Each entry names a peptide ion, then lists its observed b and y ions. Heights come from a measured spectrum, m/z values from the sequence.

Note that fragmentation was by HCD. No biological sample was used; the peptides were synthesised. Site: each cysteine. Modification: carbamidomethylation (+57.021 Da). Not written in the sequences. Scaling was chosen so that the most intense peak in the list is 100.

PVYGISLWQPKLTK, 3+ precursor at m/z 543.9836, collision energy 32
147.113 56.6 [y1]
197.128 56.0 [b2]
248.160 19.8 [y2]
293.700 14.0 [y5^2]
360.192 13.7 [b3]
361.245 17.0 [y3]
417.213 12.5 [b4]
586.392 100.0 [y5]
617.329 17.8 [b6]
635.880 16.5 [y11^2]
714.451 15.6 [y6]
717.411 39.2 [y12^2]
730.413 15.6 [b7]
766.945 13.8 [y13^2]
900.530 32.0 [y7]
1100.646 19.6 [y9]

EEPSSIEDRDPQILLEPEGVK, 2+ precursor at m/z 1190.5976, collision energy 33
147.113 9.6 [y1]
246.181 4.1 [y2]
259.092 5.1 [b2]
303.203 24.0 [y3]
356.145 1.1 [b3]
432.245 3.8 [y4]
529.298 100.0 [y5]
628.276 0.9 [b11^2]
643.293 1.4 [b6]
658.341 17.2 [y6]
692.305 5.9 [b12^2]
747.420 5.3 [y13^2]
748.847 6.2 [b13^2]
771.425 10.0 [y7]
804.933 1.7 [y14^2]
805.389 5.4 [b14^2]
884.509 10.3 [y8]
926.452 1.4 [b16^2]
997.593 1.5 [y9]
1043.464 1.9 [b9]
1061.555 16.3 [y19^2]
1117.545 1.1 [b20^2]
1126.076 2.0 [y20^2]
1158.491 21.9 [b10]
1222.704 14.1 [y11]
1383.602 4.5 [b12]
1493.832 2.0 [y13]
1496.686 6.0 [b13]
1608.859 1.5 [y14]
1609.770 6.5 [b14]
1722.854 6.6 [b15]
1737.902 1.1 [y15]
1851.897 11.8 [b16]

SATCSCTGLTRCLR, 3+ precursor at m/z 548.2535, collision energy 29
159.076 24.9 [b2]
175.119 10.3 [y1]
260.124 5.2 [b3]
438.248 1.7 [y7^2]
488.771 6.4 [y8^2]
568.787 20.7 [y9^2]
612.303 100.0 [y10^2]
692.318 89.6 [y11^2]
742.842 93.8 [y12^2]
778.361 5.2 [y13^2]

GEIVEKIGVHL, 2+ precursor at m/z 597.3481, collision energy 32
132.102 1.9 [y1]
187.071 57.1 [b2]
269.161 75.7 [y2]
300.155 85.9 [b3]
333.719 3.7 [y6^2]
368.229 8.5 [y3]
398.240 3.3 [y7^2]
399.224 18.0 [b4]
425.251 36.1 [y4]
447.774 39.6 [y8^2]
504.316 48.0 [y9^2]
528.266 8.6 [b5]
531.801 23.1 [b10^2]
538.335 37.3 [y5]
568.837 4.2 [y10^2]
656.361 3.3 [b6]
666.430 50.2 [y6]
769.445 12.1 [b7]
795.472 100.0 [y7]
826.467 12.6 [b8]
894.541 88.4 [y8]
925.535 27.8 [b9]
1007.625 21.2 [y9]
1062.594 1.6 [b10]

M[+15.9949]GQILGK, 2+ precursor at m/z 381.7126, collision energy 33
147.113 29.7 [y1]
204.134 100.0 [y2]
205.064 9.5 [b2]
317.218 57.1 [y3]
333.123 21.9 [b3]
430.302 23.9 [y4]
446.207 4.4 [b4]
558.361 3.8 [y5]
615.382 15.1 [y6]

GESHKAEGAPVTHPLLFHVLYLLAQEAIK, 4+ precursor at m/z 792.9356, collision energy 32
147.113 25.6 [y1]
187.071 5.7 [b2]
260.197 18.6 [y2]
331.234 9.1 [y3]
411.162 15.3 [b4]
434.201 7.1 [b9^2]
460.277 9.2 [y4]
482.728 14.7 [b10^2]
532.262 6.4 [b11^2]
539.257 18.6 [b5]
542.286 2.1 [b16^3]
582.786 7.3 [b12^2]
588.335 16.5 [y5]
591.309 4.3 [b17^3]
610.294 3.3 [b6]
636.995 100.0 [b18^3]
651.315 23.5 [b13^2]
659.372 44.0 [y6]
670.018 65.3 [b19^3]
699.411 8.2 [y12^2]
707.713 44.1 [b20^3]
739.337 6.5 [b7]
756.384 9.5 [b15^2]
762.067 26.3 [b21^3]
768.116 5.6 [y20^3]
772.456 50.1 [y7]
796.358 3.5 [b8]
799.762 12.7 [b22^3]
812.926 21.3 [b16^2]
837.457 7.1 [b23^3]
867.396 19.0 [b9]
885.540 37.1 [y8]
886.460 75.8 [b17^2]
903.822 3.9 [b25^3]
934.556 23.0 [y16^2]
954.989 30.3 [b18^2]
1003.085 6.3 [y17^2]
1004.524 5.9 [b19^2]
1048.604 51.3 [y9]
1061.066 4.2 [b20^2]
1063.517 5.3 [b11]
1151.670 6.3 [y20^2]
1161.688 36.3 [y10]
1164.564 8.3 [b12]
1260.756 6.8 [y11]

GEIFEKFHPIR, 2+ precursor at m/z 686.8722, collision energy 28
175.119 35.0 [y1]
187.071 24.9 [b2]
288.203 4.0 [y2]
300.155 54.8 [b3]
385.256 100.0 [y3]
399.243 10.1 [y6^2]
447.224 13.2 [b4]
463.764 15.2 [y7^2]
522.315 70.1 [y4]
537.298 81.6 [y8^2]
576.266 17.0 [b5]
593.840 92.5 [y9^2]
658.362 12.2 [y10^2]
669.383 96.9 [y5]
704.361 4.4 [b6]
797.478 63.3 [y6]
851.430 27.0 [b7]
926.521 57.8 [y7]
988.489 30.0 [b8]
1073.589 59.7 [y8]
1186.673 7.9 [y9]
1198.625 11.2 [b10]

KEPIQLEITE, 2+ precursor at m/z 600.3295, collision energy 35
148.060 55.5 [y1]
249.108 100.0 [y2]
258.145 11.0 [b2]
298.674 7.4 [b5^2]
355.216 3.9 [b6^2]
362.192 4.6 [y3]
419.737 4.7 [b7^2]
468.282 10.0 [b4]
491.235 1.1 [y4]
526.803 4.1 [b9^2]
596.340 17.6 [b5]
604.319 0.7 [y5]
709.424 16.4 [b6]
838.467 44.4 [b7]
942.514 1.0 [y8]
951.551 23.7 [b8]
1052.599 3.8 [b9]

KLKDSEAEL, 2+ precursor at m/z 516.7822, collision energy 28
132.102 55.1 [y1]
242.186 9.1 [b2]
261.145 18.9 [y2]
332.182 7.3 [y3]
370.281 6.4 [b3]
386.714 13.7 [b7^2]
451.235 100.0 [b8^2]
548.256 5.4 [y5]
572.340 7.0 [b5]
701.383 32.7 [b6]
772.420 96.7 [b7]
791.378 23.4 [y7]
901.463 90.0 [b8]
904.462 31.2 [y8]

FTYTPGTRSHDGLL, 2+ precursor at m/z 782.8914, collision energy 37
132.102 1.1 [y1]
245.186 1.4 [y2]
249.123 26.7 [b2]
513.234 3.2 [b4]
526.778 14.9 [y10^2]
554.293 3.3 [y5]
577.302 2.0 [y11^2]
641.325 3.0 [y6]
660.802 1.0 [b12^2]
797.426 3.3 [y7]
898.474 1.4 [y8]
955.496 10.4 [y9]
1052.548 100.0 [y10]
1153.596 13.2 [y11]
1263.575 0.9 [b11]
1316.659 11.3 [y12]